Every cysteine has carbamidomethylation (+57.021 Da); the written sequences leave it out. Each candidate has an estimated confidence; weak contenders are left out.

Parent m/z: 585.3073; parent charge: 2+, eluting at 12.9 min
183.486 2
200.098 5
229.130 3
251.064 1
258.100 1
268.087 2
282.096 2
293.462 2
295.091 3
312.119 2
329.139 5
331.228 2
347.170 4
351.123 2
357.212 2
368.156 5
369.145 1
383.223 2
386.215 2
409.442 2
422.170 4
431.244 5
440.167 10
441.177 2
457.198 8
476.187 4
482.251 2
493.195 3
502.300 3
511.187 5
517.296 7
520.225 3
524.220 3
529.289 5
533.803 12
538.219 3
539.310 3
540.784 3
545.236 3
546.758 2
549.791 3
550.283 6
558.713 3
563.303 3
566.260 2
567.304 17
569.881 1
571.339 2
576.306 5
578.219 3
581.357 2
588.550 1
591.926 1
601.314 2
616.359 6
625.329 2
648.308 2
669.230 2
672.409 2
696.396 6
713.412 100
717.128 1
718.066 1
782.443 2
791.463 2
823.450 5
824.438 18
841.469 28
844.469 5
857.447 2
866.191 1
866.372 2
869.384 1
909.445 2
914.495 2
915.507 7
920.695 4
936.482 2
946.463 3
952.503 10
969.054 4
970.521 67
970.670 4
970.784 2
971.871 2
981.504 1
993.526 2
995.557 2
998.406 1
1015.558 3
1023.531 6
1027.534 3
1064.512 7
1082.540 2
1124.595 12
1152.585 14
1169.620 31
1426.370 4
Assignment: AQEQPVGELAK
Confidence: 99%
Error: -7.5 ppm | Share of listed intensity explained: 54% | Bonds covered: 8 of 10 | Residues the ladder does not order: G7-E8, L9-A10
Fragment annotation:
331.228 → y3
517.296 → y5
616.359 → y6
713.412 → y7
357.212 → y7++
841.469 → y8
970.521 → y9
549.791 → y10++
200.098 → b2
329.139 → b3
457.198 → b4
1023.531 → b10
696.396 → y7-NH3
823.450 → y8-H2O
824.438 → y8-NH3
952.503 → y9-H2O
540.784 → y10-H2O++
312.119 → b3-NH3
440.167 → b4-NH3
576.306 → p-H2O++
567.304 → int(PVGELA)

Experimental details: Sample from Periconia digitata. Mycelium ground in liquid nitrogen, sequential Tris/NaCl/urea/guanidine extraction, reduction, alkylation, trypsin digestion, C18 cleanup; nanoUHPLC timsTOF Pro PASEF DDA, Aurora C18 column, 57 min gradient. Sample details: strain: Y3 (CNCM I-4278); material: mycelium. Enzymatic digestion was performed using trypsin. Mass spectrometer used: timsTOF Pro.